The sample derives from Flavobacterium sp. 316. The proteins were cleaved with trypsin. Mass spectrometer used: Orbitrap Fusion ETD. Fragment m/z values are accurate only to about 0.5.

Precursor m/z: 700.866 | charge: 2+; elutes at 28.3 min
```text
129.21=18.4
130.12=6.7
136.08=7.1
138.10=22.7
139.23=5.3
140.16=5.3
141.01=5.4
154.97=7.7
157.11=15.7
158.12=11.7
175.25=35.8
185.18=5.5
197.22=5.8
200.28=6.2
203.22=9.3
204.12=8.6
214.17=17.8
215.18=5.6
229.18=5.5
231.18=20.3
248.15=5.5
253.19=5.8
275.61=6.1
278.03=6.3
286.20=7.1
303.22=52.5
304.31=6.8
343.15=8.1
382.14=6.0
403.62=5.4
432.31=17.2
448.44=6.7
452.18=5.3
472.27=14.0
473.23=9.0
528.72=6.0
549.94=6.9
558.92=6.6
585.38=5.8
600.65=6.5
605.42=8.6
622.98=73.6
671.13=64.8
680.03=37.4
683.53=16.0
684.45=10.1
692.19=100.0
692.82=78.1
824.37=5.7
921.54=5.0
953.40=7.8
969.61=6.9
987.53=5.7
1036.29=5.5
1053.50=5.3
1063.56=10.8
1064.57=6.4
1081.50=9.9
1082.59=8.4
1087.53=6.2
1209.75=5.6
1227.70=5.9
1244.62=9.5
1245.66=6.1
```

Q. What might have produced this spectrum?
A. RGEELRVEEQR (near certain)

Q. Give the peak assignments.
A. 692.19 (precursor-H2O++); 692.82 (precursor-NH3++); 622.98 (y10++); 303.22 (y2); 175.25 (y1); 129.21 (a1); 214.17 (b2); 432.31 (y3); 157.11 (y1-H2O); 472.27 (b4); 1081.50 (b9-NH3); 1244.62 (y10); 1082.59 (b9-NH3 13C); 343.15 (b3); 286.20 (y2-NH3); 969.61 (b8); 1245.66 (y10 13C); 1227.70 (y10-NH3); 197.22 (b2-NH3); 585.38 (b5); 1209.75 (b10-NH3)

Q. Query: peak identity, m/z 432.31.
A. Assignment for m/z 432.31: y3, i.e. the last 3 residues (EQR), charge 1+.

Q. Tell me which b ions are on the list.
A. b2, b3, b4, b5 and b8.

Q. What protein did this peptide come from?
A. Penicillin-binding protein (BB050_03649, A0AAC9D4T0, Flavobacterium anhuiense), residues 288 to 298; the same sequence is also encoded elsewhere (other genes: 1).